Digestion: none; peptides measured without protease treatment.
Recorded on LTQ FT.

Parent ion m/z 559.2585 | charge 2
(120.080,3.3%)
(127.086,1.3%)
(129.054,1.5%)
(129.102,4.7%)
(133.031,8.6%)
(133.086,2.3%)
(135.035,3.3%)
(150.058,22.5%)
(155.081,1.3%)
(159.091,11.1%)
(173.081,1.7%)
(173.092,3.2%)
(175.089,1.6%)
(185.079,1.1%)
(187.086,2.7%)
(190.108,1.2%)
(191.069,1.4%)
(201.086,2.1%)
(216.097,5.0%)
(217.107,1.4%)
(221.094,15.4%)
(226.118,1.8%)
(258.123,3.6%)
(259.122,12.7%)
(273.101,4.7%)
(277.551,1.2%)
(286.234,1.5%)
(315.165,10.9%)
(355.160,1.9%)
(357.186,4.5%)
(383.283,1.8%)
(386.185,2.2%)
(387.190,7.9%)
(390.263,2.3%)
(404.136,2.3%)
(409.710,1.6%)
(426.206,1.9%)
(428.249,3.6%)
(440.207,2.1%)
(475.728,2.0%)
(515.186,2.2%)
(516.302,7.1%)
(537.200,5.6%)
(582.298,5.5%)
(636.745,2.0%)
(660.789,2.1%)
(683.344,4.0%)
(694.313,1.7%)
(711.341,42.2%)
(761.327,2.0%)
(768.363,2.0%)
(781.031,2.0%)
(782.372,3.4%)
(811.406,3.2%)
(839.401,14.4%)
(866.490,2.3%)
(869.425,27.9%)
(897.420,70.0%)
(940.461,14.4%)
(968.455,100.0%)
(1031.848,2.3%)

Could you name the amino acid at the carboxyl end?
Methionine, i.e. M.

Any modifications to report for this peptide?
Negative.

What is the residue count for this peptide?
It has 9 residues.

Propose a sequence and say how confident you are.
AERPQEWAM
ID confidence: 0.99
Close rivals: none

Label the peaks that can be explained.
b8 = 968.455; b7 = 897.420; b6 = 711.341; a7 = 869.425; y1 = 150.058; y2 = 221.094; a8 = 940.461; imm. W = 159.091; b5 = 582.298; b3 = 357.186; a6 = 683.344; int WA = 258.123; a2 = 173.092; b2 = 201.086; b7-H2O²⁺ = 440.207; b8-H2O²⁺ = 475.728; y6 = 761.327; int PQE = 355.160; int PQ = 226.118; b6-NH3 = 694.313

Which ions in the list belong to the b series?
b2, b3, b5, b6, b7 and b8.

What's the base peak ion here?
m/z 968.455 = b8; the first 8 residues (AERPQEWA), charge 1+.